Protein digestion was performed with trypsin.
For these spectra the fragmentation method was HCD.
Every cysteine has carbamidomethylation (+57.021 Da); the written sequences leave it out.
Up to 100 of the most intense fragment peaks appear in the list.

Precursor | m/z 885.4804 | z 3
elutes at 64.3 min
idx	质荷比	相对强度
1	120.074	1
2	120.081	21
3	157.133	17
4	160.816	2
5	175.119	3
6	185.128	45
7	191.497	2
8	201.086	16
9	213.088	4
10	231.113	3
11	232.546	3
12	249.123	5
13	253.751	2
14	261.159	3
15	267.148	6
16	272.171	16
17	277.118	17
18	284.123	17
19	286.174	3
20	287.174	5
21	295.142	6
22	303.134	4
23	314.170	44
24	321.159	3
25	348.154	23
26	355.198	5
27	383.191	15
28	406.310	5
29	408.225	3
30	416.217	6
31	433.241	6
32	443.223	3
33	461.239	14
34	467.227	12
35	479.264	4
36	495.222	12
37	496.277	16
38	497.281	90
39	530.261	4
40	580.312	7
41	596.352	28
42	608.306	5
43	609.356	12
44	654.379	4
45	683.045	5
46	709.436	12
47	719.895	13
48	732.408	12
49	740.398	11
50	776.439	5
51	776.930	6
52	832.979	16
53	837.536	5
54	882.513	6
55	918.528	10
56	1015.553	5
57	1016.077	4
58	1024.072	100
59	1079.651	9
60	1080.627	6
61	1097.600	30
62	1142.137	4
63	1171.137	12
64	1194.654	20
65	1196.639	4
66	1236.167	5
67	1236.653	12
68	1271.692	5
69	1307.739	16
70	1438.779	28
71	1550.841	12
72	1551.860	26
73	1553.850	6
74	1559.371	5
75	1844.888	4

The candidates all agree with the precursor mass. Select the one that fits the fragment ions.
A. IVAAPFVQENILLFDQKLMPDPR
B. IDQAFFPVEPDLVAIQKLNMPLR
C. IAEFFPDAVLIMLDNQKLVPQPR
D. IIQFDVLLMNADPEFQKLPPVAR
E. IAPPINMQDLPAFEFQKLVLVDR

Choice C, IAEFFPDAVLIMLDNQKLVPQPR. Number of matched b and y ions: 2 for A, 2 for B, 22 for C, 1 for D and 2 for E.

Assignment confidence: 0.99
Fragment assignments: 120.08 = immonium F, 157.13 = a2, 175.12 = y1, 185.13 = b2, 201.09 = int(AE), 213.09 = int(PD), 249.12 = int(EF-28), 267.15 = int(FF-28), 272.17 = y2, 277.12 = int(EF), 284.12 = int(PDA), 286.17 = a3, 295.14 = int(FF), 314.17 = b3, 348.15 = int(AEF), 383.19 = int(PDAV), 433.24 = a4, 443.22 = b4-18, 461.24 = b4, 495.22 = int(AEFF), 496.28 = int(PDAVL), 497.28 = y4, 580.31 = a5, 596.35 = y5, 608.31 = b5, 609.36 = int(PDAVLI), 654.38 = y11(2+), 709.44 = y6, 719.90 = y12(2+), 776.44 = y13(2+), 832.98 = y14(2+), 837.54 = y7, 882.51 = y15(2+), 1015.55 = y18-17(2+), 1024.07 = y18(2+), 1097.60 = y19(2+), 1171.14 = y20(2+), 1194.65 = y10, 1307.74 = y11, 1438.78 = y12, 1551.86 = y13